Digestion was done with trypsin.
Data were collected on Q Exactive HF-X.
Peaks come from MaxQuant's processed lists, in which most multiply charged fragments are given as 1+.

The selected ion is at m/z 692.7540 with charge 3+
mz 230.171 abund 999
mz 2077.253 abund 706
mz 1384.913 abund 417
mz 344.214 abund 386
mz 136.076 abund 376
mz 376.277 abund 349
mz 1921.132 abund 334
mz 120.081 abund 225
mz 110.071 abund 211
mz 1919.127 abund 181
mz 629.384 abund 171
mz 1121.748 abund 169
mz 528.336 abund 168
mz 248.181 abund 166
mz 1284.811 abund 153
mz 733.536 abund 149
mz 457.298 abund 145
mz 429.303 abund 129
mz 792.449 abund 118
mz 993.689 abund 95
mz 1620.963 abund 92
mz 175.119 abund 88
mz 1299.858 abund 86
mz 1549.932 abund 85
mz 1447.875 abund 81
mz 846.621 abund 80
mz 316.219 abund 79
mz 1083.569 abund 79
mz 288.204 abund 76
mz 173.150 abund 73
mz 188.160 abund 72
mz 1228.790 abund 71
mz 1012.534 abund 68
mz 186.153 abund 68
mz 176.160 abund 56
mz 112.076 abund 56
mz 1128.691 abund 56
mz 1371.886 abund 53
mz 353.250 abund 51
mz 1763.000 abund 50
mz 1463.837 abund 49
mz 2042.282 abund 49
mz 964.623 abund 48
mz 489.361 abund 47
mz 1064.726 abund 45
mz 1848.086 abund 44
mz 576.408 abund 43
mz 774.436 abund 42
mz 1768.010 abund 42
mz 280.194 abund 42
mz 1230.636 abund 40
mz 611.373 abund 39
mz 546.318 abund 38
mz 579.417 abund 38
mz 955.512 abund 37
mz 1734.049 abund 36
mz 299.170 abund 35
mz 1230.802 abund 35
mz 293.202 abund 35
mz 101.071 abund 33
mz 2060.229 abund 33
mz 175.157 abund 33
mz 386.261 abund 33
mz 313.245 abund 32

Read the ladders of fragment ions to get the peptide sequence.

A precursor at m/z 692.7540 with charge 3+ means a neutral mass of 2075.240 Da.

The y series is read from the C-terminus and starts from water plus a proton (19.018):
y1 376.277: +357.259 = K(+229.16)
y2 733.536: +357.259 = K(+229.16)
y3 846.621: +113.085 = L/I
y4 993.689: +147.068 = F
y5 1064.726: +71.037 = A
y6 1121.748: +57.022 = G
y7 1284.811: +163.063 = Y
y8 1447.875: +163.064 = Y
Gap from the last y ion to MH+: 628.37 = residues left unassigned

b series from the N-terminal end, starting value H+ (1.007):
b1 344.214: +343.207 = N with the terminal +229.16
b2 457.298: +113.084 = L/I
b3 528.336: +71.038 = A
b4 629.384: +101.048 = T
b5 792.449: +163.065 = Y
b6 955.512: +163.063 = Y
b7 1012.534: +57.022 = G
b8 1083.569: +71.035 = A
b9 1230.636: +147.067 = F
Final b -> MH+ less water: 827.60 = residues left unassigned

Matched to [TMT6plex]-NIATYYGAFIK[TMT6plex]K[TMT6plex], 2075.239 Da calc. The ladders do not distinguish L from I.

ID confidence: near certain, 99%
Matched peaks:
m/z 230.171: cleaved tag
m/z 344.214: b1
m/z 136.076: immonium Y
m/z 376.277: y1
m/z 120.081: immonium F
m/z 629.384: b4
m/z 1121.748: y6
m/z 528.336: b3
m/z 1284.811: y7
m/z 733.536: y2
m/z 457.298: b2
m/z 429.303: a2
m/z 792.449: b5
m/z 993.689: y4
m/z 1447.875: y8
m/z 846.621: y3
m/z 316.219: a1
m/z 1083.569: b8
m/z 1012.534: b7
m/z 1064.726: y5
m/z 774.436: b5-H2O
m/z 1230.636: b9
m/z 611.373: b4-H2O
m/z 955.512: b6